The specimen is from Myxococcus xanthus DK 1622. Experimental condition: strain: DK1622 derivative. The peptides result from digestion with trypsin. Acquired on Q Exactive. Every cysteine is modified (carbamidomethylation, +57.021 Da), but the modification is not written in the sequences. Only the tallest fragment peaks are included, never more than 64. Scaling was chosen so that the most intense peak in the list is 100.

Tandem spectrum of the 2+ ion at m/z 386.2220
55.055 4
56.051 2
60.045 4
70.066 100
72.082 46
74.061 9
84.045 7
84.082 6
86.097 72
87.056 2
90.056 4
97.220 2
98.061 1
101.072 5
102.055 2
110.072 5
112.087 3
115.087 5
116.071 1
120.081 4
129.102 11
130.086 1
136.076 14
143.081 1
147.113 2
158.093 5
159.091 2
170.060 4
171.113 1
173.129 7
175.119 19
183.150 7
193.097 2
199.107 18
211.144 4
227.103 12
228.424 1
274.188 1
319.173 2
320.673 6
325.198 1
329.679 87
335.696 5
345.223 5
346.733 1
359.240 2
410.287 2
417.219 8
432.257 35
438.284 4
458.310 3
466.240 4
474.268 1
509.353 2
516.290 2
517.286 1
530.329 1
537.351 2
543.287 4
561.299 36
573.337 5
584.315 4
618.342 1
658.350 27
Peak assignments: 175.119 y1 +R | 345.223 y3 +GL | 432.257 y4 +S | 561.299 y5 +E | 658.350 y6 +P | 329.679 y6²⁺ | 211.144 b2 +LP | 158.093 y1-NH3 | 543.287 y5-H2O | 320.673 y6-H2O²⁺ | 183.150 a2 | 171.113 int(GL) | 199.107 int(PE-CO) | 227.103 int(PE) | 60.045 Imm-S | 70.066 Imm-P | 84.045 Imm-E-H2O | 86.097 Imm-L/I | 102.055 Imm-E | 112.087 Imm-R-NH3
Matches: {"LPESGLR": 0.80, "TPDVIAR": 0.15}
The fragments do not clearly separate these candidates.